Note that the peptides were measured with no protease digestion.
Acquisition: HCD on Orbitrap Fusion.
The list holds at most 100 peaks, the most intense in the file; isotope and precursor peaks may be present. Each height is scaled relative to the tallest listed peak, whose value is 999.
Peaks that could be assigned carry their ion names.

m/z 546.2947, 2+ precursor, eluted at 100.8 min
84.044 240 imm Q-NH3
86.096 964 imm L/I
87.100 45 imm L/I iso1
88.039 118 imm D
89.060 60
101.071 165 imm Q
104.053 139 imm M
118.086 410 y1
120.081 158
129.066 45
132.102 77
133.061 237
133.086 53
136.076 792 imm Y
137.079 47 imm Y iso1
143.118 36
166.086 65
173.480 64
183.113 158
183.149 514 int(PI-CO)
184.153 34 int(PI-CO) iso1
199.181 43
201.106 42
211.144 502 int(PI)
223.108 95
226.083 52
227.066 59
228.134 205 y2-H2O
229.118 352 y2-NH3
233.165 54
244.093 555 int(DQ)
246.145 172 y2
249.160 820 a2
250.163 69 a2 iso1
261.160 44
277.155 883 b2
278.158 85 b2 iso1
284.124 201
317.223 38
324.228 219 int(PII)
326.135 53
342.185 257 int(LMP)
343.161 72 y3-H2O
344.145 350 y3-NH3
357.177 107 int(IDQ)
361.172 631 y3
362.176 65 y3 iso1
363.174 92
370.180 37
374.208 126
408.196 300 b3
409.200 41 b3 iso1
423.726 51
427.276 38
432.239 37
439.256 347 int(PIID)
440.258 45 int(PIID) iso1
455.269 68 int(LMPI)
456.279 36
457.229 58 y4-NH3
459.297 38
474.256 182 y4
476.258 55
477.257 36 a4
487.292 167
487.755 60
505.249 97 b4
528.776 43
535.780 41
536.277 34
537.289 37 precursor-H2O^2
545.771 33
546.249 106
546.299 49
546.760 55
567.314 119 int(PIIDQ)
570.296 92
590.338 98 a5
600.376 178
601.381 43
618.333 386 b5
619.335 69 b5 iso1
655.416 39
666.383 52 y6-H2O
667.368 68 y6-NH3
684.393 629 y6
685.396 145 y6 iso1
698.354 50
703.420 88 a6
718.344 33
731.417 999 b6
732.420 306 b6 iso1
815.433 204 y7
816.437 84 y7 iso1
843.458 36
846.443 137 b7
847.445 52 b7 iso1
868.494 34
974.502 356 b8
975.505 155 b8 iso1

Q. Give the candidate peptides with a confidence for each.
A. YLMPIIDQV - 99%

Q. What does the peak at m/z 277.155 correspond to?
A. Assignment for m/z 277.155: b2, i.e. the first 2 residues (YL), charge 1+.

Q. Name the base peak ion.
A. m/z 731.417 represents b6, namely the first 6 residues (YLMPII), charge 1+.

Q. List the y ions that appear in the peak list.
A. y1, y2, y3, y4, y6 and y7.